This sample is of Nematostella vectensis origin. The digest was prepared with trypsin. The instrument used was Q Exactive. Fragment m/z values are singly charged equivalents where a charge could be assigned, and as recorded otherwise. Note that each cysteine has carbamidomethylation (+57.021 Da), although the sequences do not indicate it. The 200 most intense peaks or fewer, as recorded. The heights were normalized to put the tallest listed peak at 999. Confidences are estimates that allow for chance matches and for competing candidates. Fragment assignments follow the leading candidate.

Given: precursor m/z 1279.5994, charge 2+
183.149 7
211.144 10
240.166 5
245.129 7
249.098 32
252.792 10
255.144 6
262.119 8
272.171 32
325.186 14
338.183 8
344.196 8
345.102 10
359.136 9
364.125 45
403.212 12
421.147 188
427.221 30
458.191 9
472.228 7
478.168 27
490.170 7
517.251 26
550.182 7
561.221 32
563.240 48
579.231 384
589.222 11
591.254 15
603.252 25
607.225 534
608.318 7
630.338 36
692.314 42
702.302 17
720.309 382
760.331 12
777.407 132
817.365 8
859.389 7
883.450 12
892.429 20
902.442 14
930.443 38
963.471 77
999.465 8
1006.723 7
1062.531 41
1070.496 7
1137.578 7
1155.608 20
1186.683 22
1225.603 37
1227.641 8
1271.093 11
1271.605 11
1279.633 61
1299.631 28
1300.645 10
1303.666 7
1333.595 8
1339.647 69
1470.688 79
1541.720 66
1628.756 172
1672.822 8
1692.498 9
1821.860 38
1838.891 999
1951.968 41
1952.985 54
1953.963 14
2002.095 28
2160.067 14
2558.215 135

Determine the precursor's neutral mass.
That works out to 2557.184 Da: (m/z − 1.00728) × 2.

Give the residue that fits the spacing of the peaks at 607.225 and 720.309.
With a residue mass of 113.084, leucine or isoleucine (L/I) matches the gap of 113.084.

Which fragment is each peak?
1838.891 y16, 607.225 b5, 579.231 a5, 720.309 b6, 421.147 b4, 1628.756 y14, 777.407 y6, 1470.688 y12, 963.471 y8, 1339.647 y11, 1541.720 y13, 1952.985 y17 iso1, 364.125 b3, 692.314 a6, 1062.531 y9, 1951.968 y17, 1821.860 y16-NH3, 930.443 b8, 1225.603 y10, 630.338 y5, 272.171 y2, 249.098 b2, 517.251 y4, 892.429 y7, 702.302 b6-H2O, 403.212 y3, 1271.093 parent-NH3++, 1271.605 parent-NH3++ iso1, 211.144 int LP, 359.136 int DGW, 817.365 b7, 1333.595 b12, 999.465 b9-H2O, 1070.496 b10-H2O, 183.149 int LP-CO, 255.144 y2-NH3

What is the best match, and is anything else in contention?
[Gln->pyro-Glu]-QHDGWLPISAMNYVADFLNMPR (99%)

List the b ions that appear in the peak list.
b2, b3, b4, b5, b6, b7, b8 and b12.

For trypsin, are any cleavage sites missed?
It has none.

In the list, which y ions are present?
y2, y3, y4, y5, y6, y7, y8, y9, y10, y11, y12, y13, y14, y16 and y17.